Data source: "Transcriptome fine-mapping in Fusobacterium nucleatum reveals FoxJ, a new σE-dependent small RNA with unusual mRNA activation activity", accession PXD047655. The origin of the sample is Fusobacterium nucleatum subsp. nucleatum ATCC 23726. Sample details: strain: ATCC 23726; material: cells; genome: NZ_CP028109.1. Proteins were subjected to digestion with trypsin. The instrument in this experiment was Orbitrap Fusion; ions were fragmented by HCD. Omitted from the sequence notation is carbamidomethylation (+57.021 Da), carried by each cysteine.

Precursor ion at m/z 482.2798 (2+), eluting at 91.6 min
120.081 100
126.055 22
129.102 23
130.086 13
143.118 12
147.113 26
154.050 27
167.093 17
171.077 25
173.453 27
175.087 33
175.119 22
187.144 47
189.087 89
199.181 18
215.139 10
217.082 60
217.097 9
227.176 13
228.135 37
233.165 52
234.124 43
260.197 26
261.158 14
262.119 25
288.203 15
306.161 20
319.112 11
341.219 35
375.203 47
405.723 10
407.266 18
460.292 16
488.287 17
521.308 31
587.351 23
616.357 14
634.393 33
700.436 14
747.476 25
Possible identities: {"SEIINFLK": "99%"}
Calculated mass: 962.5437 Da
Mass error: +1.4 ppm
From protein: RNA methyltransferase, TrmH family (HMPREF0397_1551, D5REB6)
Position in protein: 168-175
Order not shown by the fragments: S1-E2
What each peak is: {"147.113": "y1", "260.197": "y2", "407.266": "y3", "521.308": "y4", "261.158": "y4^2+", "634.393": "y5", "747.476": "y6", "217.082": "b2", "129.102": "y1-H2O", "130.086": "y1-NH3", "189.087": "a2", "341.219": "internal-IIN", "375.203": "internal-INF", "488.287": "internal-IINF", "120.081": "imm. F"}